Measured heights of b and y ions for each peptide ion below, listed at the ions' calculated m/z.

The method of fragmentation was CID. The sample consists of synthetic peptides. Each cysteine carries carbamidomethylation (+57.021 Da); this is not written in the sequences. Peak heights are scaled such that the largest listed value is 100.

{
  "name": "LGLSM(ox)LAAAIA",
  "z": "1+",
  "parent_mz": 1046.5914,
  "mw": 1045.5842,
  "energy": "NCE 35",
  "peaks": [[631.348, 2, "b6"], [702.385, 6, "b7"], [773.423, 12, "b8"], [844.460, 60, "b9"], [957.544, 100, "b10"]]
}

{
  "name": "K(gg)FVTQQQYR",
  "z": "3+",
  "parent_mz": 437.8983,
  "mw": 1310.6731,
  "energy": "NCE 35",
  "peaks": [[175.119, 8, "y1"], [233.624, 4, "y3^2+"], [245.145, 2, "b3^2+"], [295.668, 13, "b4^2+"], [297.653, 24, "y4^2+"], [338.182, 51, "y2"], [359.698, 45, "b5^2+"], [361.683, 17, "y5^2+"], [390.214, 19, "b2"], [412.206, 26, "y6^2+"], [423.727, 58, "b6^2+"], [461.741, 16, "y7^2+"], [466.241, 92, "y3"], [487.756, 42, "b7^2+"], [489.282, 39, "b3"], [569.288, 5, "b8^2+"], [590.330, 33, "b4"], [594.299, 100, "y4"], [718.388, 18, "b5"], [722.358, 3, "y5"], [823.406, 2, "y6"], [846.447, 2, "b6"]]
}

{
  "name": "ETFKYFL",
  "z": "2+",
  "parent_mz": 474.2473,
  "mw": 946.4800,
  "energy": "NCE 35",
  "peaks": [[231.098, 8, "b2"], [279.170, 38, "y2"], [359.202, 12, "y5^2+"], [442.234, 100, "y3"], [570.329, 35, "y4"], [717.397, 23, "y5"], [816.393, 15, "b6"]]
}